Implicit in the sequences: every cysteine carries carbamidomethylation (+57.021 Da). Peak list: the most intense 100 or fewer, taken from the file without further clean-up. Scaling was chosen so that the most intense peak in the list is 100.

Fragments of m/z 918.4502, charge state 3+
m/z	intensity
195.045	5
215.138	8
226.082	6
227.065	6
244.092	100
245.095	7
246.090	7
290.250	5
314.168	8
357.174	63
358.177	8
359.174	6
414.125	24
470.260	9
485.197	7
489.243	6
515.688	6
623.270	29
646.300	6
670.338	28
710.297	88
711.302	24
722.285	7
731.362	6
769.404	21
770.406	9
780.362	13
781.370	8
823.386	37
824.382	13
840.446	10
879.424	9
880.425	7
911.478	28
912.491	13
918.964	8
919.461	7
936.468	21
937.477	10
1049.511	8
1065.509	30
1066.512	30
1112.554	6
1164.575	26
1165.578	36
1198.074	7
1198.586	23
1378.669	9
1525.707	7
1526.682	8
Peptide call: DQIIEAVAAMSVM(ox)DVVELISAM(ox)EEK
Est. probability: 85%
Could also be: DQIIEAVAAM(ox)SVMDVVELISAM(ox)EEK (confidence 10%)
These differ only in where the modification sits.
Chemical formula: C116H197N27O43S3
Theoretical neutral mass: 2752.3221 Da
Explained intensity: 77%
Bonds covered: 15 of 24
Source protein: Large ribosomal subunit protein bL12 (rplL, P0A7K4)
Taxon: Escherichia coli
What each peak is (first sequence): b2-H2O+ 226.08 | b2-NH3+ 227.07 | b2+ 244.09 | b2+ isotope 245.10 | internal-IEA 314.17 | b3+ 357.17 | b3+ isotope 358.18 | b4+ 470.26 | y5+ 623.27 | y6-CH4SO+ 646.30 | b6+ 670.34 | y6+ 710.30 | y6+ isotope 711.30 | b7+ 769.40 | b7+ isotope 770.41 | y7+ 823.39 | y7+ isotope 824.38 | b8+ 840.45 | b9+ 911.48 | y8+ 936.47 | y8+ isotope 937.48 | y9+ 1065.51 | y9+ isotope 1066.51 | y10+ 1164.58 | y10+ isotope 1165.58 | y12+ 1378.67 | y13+ 1525.71

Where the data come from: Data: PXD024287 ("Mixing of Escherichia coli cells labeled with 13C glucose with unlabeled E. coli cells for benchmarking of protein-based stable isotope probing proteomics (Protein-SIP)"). Organism(s): Escherichia coli. Experimental condition: strain: K-12; material: cell pellet; medium: M9 minimal medium with glucose. Digestion enzyme: trypsin. Spectra from Q Exactive Plus, fragmentation method HCD.